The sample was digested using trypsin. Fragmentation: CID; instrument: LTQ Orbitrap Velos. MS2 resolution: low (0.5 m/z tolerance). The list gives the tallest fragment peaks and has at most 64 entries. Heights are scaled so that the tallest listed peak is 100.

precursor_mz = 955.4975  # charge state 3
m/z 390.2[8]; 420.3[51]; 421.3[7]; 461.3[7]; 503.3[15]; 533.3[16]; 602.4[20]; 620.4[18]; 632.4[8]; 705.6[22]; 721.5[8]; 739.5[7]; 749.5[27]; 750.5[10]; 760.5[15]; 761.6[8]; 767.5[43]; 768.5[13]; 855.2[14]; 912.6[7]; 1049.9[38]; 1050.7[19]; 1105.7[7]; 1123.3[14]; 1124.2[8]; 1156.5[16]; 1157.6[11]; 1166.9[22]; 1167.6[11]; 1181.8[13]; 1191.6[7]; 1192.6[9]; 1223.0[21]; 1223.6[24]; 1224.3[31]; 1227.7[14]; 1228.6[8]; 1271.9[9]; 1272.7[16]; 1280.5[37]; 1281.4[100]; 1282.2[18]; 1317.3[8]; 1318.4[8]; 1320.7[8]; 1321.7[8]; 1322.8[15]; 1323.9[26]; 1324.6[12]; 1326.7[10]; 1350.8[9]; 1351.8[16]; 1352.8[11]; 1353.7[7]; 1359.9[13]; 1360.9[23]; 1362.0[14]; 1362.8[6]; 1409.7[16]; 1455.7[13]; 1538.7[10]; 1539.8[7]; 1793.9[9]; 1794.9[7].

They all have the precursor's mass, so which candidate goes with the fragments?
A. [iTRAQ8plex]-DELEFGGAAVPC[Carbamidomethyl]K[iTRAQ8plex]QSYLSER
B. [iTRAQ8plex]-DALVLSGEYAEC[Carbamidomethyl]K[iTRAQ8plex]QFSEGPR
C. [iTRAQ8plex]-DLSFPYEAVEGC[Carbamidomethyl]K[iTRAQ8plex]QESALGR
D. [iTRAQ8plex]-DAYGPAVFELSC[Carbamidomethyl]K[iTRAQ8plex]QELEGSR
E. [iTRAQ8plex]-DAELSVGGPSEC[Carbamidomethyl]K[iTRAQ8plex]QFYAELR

C, [iTRAQ8plex]-DLSFPYEAVEGC[Carbamidomethyl]K[iTRAQ8plex]QESALGR. A count of matched b and y ions gives 4 for A, 3 for B, 23 for C, 5 for D and 5 for E.

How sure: near certain
Matched peaks: b(1) at 420.3, b(4) at 767.5, y(16) 2+ at 1049.9, b(4)-H2O or y(17) 3+ at 749.5, y(18) 2+ at 1166.9, y(10) 2+ at 705.6, y(19) 2+ at 1223.0, b(3)-H2O at 602.4, b(3) at 620.4, b(2) at 533.3, y(10) at 1409.7, b(7) at 1156.5, y(5) at 503.3, y(7) at 760.5, y(17) 2+ at 1123.3, y(13) 2+ at 855.2, b(8) at 1227.7, b(4) M+1 at 768.5, b(10) at 1455.7, b(15) 2+ at 1181.8, y(9) at 1352.8, b(7) M+1 at 1157.6, y(11) at 1538.7, b(9) at 1326.7, y(8) at 1192.6, y(7) M+1 at 761.6, b(8) M+1 at 1228.6, b(18) 2+ at 1317.3, y(6) at 632.4, a(4) at 739.5, b(1) M+1 at 421.3, y(9) M+1 at 1353.7, y(11) M+1 at 1539.8